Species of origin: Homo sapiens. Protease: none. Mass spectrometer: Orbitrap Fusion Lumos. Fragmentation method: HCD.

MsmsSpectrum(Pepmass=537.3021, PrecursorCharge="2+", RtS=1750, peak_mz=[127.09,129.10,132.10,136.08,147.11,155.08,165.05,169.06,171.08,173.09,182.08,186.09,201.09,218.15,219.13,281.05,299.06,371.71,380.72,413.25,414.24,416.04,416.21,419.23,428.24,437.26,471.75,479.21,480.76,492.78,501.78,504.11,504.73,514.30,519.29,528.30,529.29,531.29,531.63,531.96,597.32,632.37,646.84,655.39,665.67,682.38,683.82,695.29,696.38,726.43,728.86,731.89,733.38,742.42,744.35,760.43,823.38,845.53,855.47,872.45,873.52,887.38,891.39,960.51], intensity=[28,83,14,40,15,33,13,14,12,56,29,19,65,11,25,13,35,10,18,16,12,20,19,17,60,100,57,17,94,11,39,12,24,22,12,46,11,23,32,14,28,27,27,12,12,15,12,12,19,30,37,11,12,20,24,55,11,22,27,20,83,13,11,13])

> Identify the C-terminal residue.
Leucine or isoleucine (L/I).

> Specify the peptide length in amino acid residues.
Number of residues: 9.

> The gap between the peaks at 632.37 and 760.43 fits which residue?
The two peaks differ by 128.06; this matches glutamine (Q), residue mass 128.06.

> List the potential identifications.
- AELQRKESL 99%

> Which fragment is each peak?
132.10 -> y1; 219.13 -> y2; 632.37 -> y5; 760.43 -> y6; 380.72 -> y6^2; 873.52 -> y7; 437.26 -> y7^2; 501.78 -> y8^2; 201.09 -> b2; 726.43 -> b6; 855.47 -> b7; 428.24 -> b7^2; 471.75 -> b8^2; 742.42 -> y6-H2O; 371.71 -> y6-H2O^2; 492.78 -> y8-H2O^2; 419.23 -> b7-H2O^2; 173.09 -> a2; 528.30 -> prec-H2O^2